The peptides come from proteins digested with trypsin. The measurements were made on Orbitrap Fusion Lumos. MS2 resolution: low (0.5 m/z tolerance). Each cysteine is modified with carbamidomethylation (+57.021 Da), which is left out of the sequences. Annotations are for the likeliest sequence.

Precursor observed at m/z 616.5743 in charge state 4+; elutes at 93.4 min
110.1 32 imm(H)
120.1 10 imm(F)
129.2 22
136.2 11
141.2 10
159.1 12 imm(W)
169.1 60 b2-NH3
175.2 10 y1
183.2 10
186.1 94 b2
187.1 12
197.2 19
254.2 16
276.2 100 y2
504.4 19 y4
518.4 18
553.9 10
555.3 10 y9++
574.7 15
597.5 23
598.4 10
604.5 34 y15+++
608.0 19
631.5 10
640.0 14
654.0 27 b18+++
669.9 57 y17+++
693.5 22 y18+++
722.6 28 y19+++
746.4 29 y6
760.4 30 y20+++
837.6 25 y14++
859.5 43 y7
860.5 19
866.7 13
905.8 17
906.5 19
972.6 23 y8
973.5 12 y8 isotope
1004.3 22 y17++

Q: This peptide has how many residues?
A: A total of 22 residues.

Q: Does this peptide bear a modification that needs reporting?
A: No, none to report.

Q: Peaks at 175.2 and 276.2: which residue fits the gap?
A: They sit 101.0 apart, and that matches threonine (T) (residue mass 101.0).

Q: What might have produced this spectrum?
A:
* GQISAPVHSSFGWHLIELLDTR (99%)